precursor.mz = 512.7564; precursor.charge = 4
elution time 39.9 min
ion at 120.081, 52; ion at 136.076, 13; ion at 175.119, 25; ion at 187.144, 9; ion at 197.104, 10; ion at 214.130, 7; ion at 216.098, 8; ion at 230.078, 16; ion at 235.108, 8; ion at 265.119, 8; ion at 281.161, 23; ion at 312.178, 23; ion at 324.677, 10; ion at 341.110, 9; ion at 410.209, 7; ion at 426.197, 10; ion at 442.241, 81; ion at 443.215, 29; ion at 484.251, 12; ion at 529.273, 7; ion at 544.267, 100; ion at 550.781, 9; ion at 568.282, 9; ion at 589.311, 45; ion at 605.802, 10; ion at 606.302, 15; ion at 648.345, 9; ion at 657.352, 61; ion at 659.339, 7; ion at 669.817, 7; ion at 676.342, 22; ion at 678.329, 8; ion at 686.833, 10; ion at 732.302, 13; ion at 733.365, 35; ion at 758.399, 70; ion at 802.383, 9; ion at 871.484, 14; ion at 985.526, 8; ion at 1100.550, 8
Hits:
- GRIDFSGSQDNLTITMHR [confident, 99%]
PTMs: none | Molecular formula: C85H138N28O29S | Precursor error: +2.9 ppm | Explained intensity: 85% | Source protein: T-cell antigen CD7 (CD7, P09564) | Taxon: Homo sapiens | Order not fixed by the main ion series: G1-R2, I3-D4
Peak annotations:
ion at 120.081, 52 <Imm-F>; ion at 136.076, 13 <unassigned>; ion at 175.119, 25 <y1>; ion at 187.144, 9 <unassigned>; ion at 197.104, 10 <b2-NH3>; ion at 214.130, 7 <b2>; ion at 216.098, 8 <int. SQ>; ion at 230.078, 16 <int. DN>; ion at 235.108, 8 <int. FS>; ion at 265.119, 8 <unassigned>; ion at 281.161, 23 <unassigned>; ion at 312.178, 23 <y2>; ion at 324.677, 10 <unassigned>; ion at 341.110, 9 <unassigned>; ion at 410.209, 7 <y10³⁺>; ion at 426.197, 10 <y3-NH3>; ion at 442.241, 81 <b4>; ion at 443.215, 29 <y3>; ion at 484.251, 12 <unassigned>; ion at 529.273, 7 <unassigned>; ion at 544.267, 100 <y4>; ion at 550.781, 9 <y9²⁺>; ion at 568.282, 9 <unassigned>; ion at 589.311, 45 <b5>; ion at 605.802, 10 <y10-H2O²⁺>; ion at 606.302, 15 <y10-NH3²⁺>; ion at 648.345, 9 <a6>; ion at 657.352, 61 <y5>; ion at 659.339, 7 <unassigned>; ion at 669.817, 7 <unassigned>; ion at 676.342, 22 <b6>; ion at 678.329, 8 <y12-NH3²⁺>; ion at 686.833, 10 <y12²⁺>; ion at 732.302, 13 <unassigned>; ion at 733.365, 35 <b7>; ion at 758.399, 70 <y6>; ion at 802.383, 9 <b8-H2O>; ion at 871.484, 14 <y7>; ion at 985.526, 8 <y8>; ion at 1100.550, 8 <y9>

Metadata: This sample is of Homo sapiens origin. Peptides were generated by digestion with trypsin. Fragmented using HCD.